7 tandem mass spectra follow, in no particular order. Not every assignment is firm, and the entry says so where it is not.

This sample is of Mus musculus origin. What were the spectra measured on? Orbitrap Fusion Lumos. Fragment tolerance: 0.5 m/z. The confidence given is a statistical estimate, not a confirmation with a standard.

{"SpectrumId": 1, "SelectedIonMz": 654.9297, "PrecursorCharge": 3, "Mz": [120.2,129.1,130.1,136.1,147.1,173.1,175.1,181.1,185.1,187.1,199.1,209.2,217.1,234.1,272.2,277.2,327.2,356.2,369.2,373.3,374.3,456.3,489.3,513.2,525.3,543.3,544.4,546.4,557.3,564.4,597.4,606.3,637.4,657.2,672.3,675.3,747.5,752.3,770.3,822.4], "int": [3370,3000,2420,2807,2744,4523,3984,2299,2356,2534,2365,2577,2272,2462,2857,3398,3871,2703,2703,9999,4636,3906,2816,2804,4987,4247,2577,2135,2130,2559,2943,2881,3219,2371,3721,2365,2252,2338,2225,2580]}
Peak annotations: y1 +R (175.1) | y3 +PT (373.3) | y3 2+ (187.1) | y6 +EST[Phospho] (770.3) | b6 (675.3) | b7 +F (822.4) | b11 2+ (597.4) | y4-H3PO4 (456.3) | y5-H3PO4 (543.3) | y5-H3PO4 2+ (272.2) | y6-H3PO4 (672.3) | y6-H2O (752.3) | b2-H2O (209.2) | b6-H2O (657.2) | a2 (199.1) | b3-H2O or y3-NH3 (356.2) | F immonium (120.2)
Rank 1: EPFEDGFANGEEST[Phospho]PTR
Reliability: very likely

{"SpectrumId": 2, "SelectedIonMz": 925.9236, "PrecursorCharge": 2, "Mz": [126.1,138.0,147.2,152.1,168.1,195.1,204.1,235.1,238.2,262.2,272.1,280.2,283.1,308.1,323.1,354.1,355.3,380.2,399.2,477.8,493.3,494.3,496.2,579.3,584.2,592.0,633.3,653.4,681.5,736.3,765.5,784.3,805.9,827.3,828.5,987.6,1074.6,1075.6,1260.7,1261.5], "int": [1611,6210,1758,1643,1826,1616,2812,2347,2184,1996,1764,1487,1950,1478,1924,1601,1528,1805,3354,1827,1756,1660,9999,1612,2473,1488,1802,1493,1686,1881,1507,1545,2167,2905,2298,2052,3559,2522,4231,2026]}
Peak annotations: y1 +K (147.2) | y2 +D (262.2) | y3 +H (399.2) | y4 +P (496.2) | y5 +H (633.3) | y9 (987.6) | y10 +S (1074.6) | y12 +GE (1260.7) | y14 2+ +PL (736.3) | y16-H3PO4 2+ (805.9) | b4-H3PO4 (283.1) | b5-H3PO4 (380.2) | b6-H3PO4 (493.3) | y10 isotope (1075.6) | y12 isotope (1261.5)
Rank 1: AAAS[Phospho]PLGESGPSIHPHDK
Reliability: near certain

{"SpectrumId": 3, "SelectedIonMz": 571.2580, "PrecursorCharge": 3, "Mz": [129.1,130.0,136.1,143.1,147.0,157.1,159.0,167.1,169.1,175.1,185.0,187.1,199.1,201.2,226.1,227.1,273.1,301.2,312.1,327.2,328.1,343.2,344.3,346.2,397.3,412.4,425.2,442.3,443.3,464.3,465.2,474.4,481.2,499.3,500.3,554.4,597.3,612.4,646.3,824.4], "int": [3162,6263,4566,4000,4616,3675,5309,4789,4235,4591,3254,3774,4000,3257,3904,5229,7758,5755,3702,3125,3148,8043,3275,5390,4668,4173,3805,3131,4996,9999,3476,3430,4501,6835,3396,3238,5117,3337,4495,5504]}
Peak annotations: y1 +K (147.0) | y3 +PV (343.2) | y5 +SS[Phospho] (597.3) | y8 +GGI (824.4) | b2 +NW (301.2) | b5 +TED (646.3) | y1-H2O (129.1) | y5-H3PO4 (499.3) | y6-H3PO4 (612.4) | a2 (273.1) | W immonium (159.0)
Rank 1: NWTEDIEGGISS[Phospho]PVK
Reliability: very likely
Alternative assignments: NWTEDIEGGIS[Phospho]SPVK - long shot
Positional isomers that this scan does not fully resolve.

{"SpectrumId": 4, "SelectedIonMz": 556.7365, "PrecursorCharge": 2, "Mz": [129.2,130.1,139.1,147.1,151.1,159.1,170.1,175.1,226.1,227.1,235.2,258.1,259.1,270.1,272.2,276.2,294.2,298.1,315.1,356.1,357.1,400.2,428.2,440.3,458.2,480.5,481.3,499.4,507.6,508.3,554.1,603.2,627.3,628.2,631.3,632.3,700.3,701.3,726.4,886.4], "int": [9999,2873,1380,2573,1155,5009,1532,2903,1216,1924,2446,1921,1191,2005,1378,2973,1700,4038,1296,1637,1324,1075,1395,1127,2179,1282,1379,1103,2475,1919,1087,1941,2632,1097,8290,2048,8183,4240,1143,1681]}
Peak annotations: y1 +K (147.1) | y2 +E (276.2) | y5 +S[Phospho]EE (701.3) | b2 +KW (315.1) | y1-H2O (129.2) | y2-H2O (258.1) | y5-H3PO4 (603.2) | y6-H3PO4 (700.3) | y7-H3PO4 (886.4) | b2-NH3 (298.1) | b4-H3PO4 (481.3) | W immonium (159.1)
Rank 1: KWPS[Phospho]EEEK
Reliability: near certain

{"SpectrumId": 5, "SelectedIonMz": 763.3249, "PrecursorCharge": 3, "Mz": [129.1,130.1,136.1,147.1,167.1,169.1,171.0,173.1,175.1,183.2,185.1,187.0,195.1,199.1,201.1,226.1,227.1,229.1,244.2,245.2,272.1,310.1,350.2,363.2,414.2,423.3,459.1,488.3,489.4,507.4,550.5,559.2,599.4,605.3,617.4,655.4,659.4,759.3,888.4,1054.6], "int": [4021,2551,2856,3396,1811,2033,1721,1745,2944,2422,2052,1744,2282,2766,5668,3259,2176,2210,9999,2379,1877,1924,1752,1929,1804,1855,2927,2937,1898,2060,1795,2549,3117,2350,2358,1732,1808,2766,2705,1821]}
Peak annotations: nothing assigned
Rank 1: unidentified

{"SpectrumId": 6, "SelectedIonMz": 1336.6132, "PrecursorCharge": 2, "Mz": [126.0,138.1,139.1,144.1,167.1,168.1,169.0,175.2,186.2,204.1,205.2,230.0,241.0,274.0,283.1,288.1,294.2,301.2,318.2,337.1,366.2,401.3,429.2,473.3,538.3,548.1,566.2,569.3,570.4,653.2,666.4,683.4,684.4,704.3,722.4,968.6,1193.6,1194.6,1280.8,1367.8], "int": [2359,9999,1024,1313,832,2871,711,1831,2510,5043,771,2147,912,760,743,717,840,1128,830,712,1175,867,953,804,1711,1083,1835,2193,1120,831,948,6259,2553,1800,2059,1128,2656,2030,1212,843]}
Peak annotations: y1 +R (175.2) | y2 +L (288.1) | y3 +L (401.3) | y5 +PA (569.3) | y6 +N (683.4) | y9 +GLD (968.6) | y11 +PQ (1193.6) | y12 +S (1280.8) | y13 +S (1367.8) | b2 +TQ (230.0) | b3 +A (301.2) | b4 +Q (429.2) | b5 +H (566.2) | b6 +S (653.2) | y6-NH3 (666.4) | b3-H2O (283.1) | b5-H2O (548.1) | b7-H3PO4 (722.4) | a5 (538.3) | y6 isotope (684.4) | y11 isotope (1194.6)
Rank 1: TQAQHSS[Phospho]PGEMASSPQGLDNPALLR
Reliability: very likely
Alternative assignments: TQAQHS[Phospho]SPGEMASSPQGLDNPALLR - long shot
Positional isomers that this scan does not fully resolve.

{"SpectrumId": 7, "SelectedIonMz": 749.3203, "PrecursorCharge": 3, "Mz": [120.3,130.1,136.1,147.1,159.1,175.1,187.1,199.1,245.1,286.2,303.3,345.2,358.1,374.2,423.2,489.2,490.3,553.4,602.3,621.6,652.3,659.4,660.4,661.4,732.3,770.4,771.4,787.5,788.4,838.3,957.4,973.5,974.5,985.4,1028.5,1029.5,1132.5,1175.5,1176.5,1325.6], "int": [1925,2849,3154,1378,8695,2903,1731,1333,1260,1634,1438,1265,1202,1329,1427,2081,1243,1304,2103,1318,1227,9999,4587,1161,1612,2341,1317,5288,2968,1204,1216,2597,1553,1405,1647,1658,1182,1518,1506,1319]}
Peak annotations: y1 +R (175.1) | y2 +Q (303.3) | y3 +W (489.2) | y3 2+ (245.1) | y4 +L (602.3) | y5 +G (659.4) | y6 +Q (787.5) | y7 +W (973.5) | y2-NH3 (286.2) | y6-NH3 (770.4) | b4-H2O (423.2) | b11-H3PO4 (1175.5) | y5 isotope (660.4) | y6-NH3 isotope (771.4) | y6 isotope (788.4) | y7 isotope (974.5)
Rank 1: ASDS[Phospho]NTHEGFFWQGLWQR
Reliability: toss-up
Alternative assignments: ASDSNT[Phospho]HEGFFWQGLWQR - long shot; AS[Phospho]DSNTHEGFFWQGLWQR - long shot
Positional isomers that this scan does not fully resolve.